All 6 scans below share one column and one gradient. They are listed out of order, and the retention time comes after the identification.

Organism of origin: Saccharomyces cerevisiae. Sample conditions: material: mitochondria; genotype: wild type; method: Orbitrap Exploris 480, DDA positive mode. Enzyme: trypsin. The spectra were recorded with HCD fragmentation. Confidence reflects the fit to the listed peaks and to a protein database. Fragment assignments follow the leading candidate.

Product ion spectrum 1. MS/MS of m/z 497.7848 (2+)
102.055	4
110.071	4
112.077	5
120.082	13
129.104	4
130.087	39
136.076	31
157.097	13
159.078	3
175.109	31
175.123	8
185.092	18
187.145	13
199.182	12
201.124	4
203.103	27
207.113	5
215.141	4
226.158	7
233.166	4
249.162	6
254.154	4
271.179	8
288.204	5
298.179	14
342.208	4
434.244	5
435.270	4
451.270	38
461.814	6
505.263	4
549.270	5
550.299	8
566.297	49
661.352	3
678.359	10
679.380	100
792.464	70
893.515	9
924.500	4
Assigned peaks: 288.20 -> y2 +LR, 451.27 -> y3 +Y, 566.30 -> y4 +D, 679.38 -> y5 +I, 792.46 -> y6 +I, 893.52 -> y7 +T, 203.10 -> b2 +TT, 271.18 -> y2-NH3, 434.24 -> y3-NH3, 549.27 -> y4-NH3, 185.09 -> b2-H2O, 298.18 -> b3-H2O, 175.11 -> a2, 187.15 -> int TI-CO, 215.14 -> int TI, 136.08 -> imm. Y
Best candidate: TTIIDYLR [secure, 99%]
Recorded at 59.7 min

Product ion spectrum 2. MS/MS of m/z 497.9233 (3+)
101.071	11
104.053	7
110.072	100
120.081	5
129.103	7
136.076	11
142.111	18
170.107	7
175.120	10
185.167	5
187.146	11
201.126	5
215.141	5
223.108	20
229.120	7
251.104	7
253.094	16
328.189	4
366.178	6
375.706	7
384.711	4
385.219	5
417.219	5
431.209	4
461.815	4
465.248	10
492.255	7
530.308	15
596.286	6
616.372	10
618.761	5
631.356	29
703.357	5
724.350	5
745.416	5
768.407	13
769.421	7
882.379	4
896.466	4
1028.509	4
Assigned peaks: 175.12 -> y1 +R, 417.22 -> y3 +QN, 530.31 -> y4 +L, 631.36 -> y5 +T, 768.41 -> y6 +H, 384.71 -> y6 2+, 896.47 -> y7 +Q, 253.09 -> b2 +HD, 366.18 -> b3 +L, 465.25 -> b4 +V, 596.29 -> b5 +M, 724.35 -> b6 +Q, 431.21 -> b7 2+ +H, 375.71 -> y6-H2O 2+, 492.26 -> precursor-NH3 3+, 187.15 -> int TL-CO, 201.13 -> int DL-CO, 215.14 -> int TL, 229.12 -> int DL, 328.19 -> int DLV, 101.07 -> imm. Q, 104.05 -> imm. M, 110.07 -> imm. H
Best candidate: HDLVMQHTLQNR [secure, 99%]
Recorded at 15.2 min

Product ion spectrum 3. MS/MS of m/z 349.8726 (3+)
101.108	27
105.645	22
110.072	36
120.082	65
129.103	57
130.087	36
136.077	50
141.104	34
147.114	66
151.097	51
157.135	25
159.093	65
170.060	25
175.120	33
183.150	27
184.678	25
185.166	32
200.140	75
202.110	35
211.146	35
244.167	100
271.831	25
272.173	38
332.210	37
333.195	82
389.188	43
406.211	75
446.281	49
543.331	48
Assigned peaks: 147.11 -> y1 +K, 333.20 -> y2 +W, 446.28 -> y3 +L, 543.33 -> y4 +P, 272.17 -> y4 2+, 406.21 -> b3 +KYN, 129.10 -> y1-H2O, 130.09 -> y1-NH3, 389.19 -> b3-NH3, 101.11 -> a1, 183.15 -> int PL-CO, 211.15 -> int PL, 136.08 -> imm. Y, 159.09 -> imm. W
Best candidate: KYNVPLWK [secure, 99%]
Recorded at 36.4 min

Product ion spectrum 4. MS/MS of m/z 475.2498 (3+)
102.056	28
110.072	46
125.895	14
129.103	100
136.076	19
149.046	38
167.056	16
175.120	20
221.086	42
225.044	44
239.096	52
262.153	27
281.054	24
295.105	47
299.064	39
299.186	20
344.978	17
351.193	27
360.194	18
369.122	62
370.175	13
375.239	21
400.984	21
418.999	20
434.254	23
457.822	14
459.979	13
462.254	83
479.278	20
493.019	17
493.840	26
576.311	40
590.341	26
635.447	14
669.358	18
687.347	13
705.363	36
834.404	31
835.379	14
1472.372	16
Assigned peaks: 175.12 -> y1 +R, 262.15 -> y2 +S, 375.24 -> y3 +I, 576.31 -> y5 +NS, 705.36 -> y6 +E, 834.40 -> y7 +E, 299.19 -> b3 +RAA, 462.25 -> b4 +Y, 590.34 -> b5 +K, 360.19 -> b6 2+ +E, 687.35 -> y6-H2O, 351.19 -> b6-H2O 2+, 434.25 -> a4, 102.06 -> imm. E, 136.08 -> imm. Y
Best candidate: RAAYKEENSISR [secure, 99%]
Recorded at 6.1 min

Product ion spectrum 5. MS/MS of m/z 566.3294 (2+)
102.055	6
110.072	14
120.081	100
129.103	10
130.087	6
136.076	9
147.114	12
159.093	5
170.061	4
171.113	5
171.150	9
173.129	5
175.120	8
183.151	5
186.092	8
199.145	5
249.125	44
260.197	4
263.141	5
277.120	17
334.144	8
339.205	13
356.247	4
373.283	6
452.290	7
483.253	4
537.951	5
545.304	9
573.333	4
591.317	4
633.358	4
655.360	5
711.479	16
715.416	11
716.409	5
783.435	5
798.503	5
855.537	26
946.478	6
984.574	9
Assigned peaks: 147.11 -> y1 +K, 260.20 -> y2 +L, 373.28 -> y3 +I, 711.48 -> y6 +PLQ, 356.25 -> y6 2+, 798.50 -> y7 +S, 855.54 -> y8 +G, 984.57 -> y9 +E, 277.12 -> b2 +FE, 334.14 -> b3 +G, 129.10 -> y1-H2O, 130.09 -> y1-NH3, 249.13 -> a2, 339.21 -> int PLQ, 452.29 -> int PLQI, 102.06 -> imm. E, 120.08 -> imm. F
Best candidate: FEGSPLQILK [secure, 99%]
Recorded at 57.1 min

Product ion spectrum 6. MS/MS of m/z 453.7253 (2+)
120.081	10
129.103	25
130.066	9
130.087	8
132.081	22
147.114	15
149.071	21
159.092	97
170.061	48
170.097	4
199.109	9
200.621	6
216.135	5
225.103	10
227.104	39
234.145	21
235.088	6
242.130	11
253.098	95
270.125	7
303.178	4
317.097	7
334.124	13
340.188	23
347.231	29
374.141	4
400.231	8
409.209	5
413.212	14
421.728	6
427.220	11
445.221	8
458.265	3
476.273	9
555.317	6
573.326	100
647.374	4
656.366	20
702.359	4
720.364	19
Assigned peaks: 147.11 -> y1 +K, 234.15 -> y2 +S, 347.23 -> y3 +L, 476.27 -> y4 +E, 573.33 -> y5 +P, 720.36 -> y6 +M[+15.9949], 334.12 -> b2 +WM[+15.9949], 129.10 -> y1-H2O, 130.09 -> y1-NH3, 216.14 -> y2-H2O, 458.27 -> y4-H2O, 555.32 -> y5-H2O, 656.37 -> y6-CH4SO, 702.36 -> y6-H2O, 270.13 -> b2-CH4SO, 421.73 -> precursor-CH4SO 2+, 199.11 -> int PE-CO, 227.10 -> int PE, 340.19 -> int PEL, 374.14 -> int M[+15.9949]PE, 427.22 -> int PELS, 159.09 -> imm. W
Best candidate: WM[+15.9949]PELSK [secure, 99%]
Recorded at 28.8 min